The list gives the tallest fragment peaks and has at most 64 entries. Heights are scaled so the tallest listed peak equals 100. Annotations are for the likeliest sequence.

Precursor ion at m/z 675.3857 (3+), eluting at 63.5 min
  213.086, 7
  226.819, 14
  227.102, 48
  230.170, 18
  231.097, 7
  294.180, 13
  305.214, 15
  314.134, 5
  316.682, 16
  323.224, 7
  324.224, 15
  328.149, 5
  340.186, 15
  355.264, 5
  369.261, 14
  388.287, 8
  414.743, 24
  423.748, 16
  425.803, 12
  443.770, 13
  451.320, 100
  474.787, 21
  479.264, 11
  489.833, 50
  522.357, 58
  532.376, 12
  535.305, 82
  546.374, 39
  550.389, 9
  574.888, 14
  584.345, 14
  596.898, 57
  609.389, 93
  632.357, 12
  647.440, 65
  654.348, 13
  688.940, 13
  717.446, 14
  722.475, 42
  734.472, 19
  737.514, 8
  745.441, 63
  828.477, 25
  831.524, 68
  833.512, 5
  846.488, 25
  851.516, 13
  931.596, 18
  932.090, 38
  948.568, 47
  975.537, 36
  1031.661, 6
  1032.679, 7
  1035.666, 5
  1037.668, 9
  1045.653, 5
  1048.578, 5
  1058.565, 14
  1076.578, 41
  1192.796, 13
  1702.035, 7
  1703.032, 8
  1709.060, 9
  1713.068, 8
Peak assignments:
ion	m/z
y1	451.32
y2	522.36
y3	609.39
y4	722.48
y5	851.52
y6	948.57
y6²⁺	474.79
b2	535.31
b3	632.36
b4	745.44
b5	846.49
b6	975.54
b7	1076.58
y5-H2O	833.51
b5-H2O	828.48
b7-H2O	1058.57
a4	717.45
a7	1048.58
internal TE-H2O	213.09
internal EP	227.10
internal TE	231.10
internal ETP	328.15
internal EPL	340.19
tag ion	305.21
First choice: [TMTpro]-TEPLTETPELSAK[TMTpro]
Assignment confidence: near certain, 99%
Modified residues: a TMTpro tag on the N-terminus and a TMTpro tag on K13
Chemical formula: C77[13C]14H152N16[15N]4O30
Calculated monoisotopic mass: 2023.1334 Da
Intensity explained: 53%
Cleavages seen: 11 of 12
Precursor neutral mass: 2023.135 Da
Likely interfering peptide: [TMTpro]-K[TMTpro]LQLTPSPVK[TMTpro]/3 at m/z 675.11, with y2 550.39, y3 647.44, y4 734.47, y5 831.52, y7 1045.65, b5 1192.80

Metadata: Protease used: trypsin. Instrument for these spectra: Orbitrap Fusion Lumos.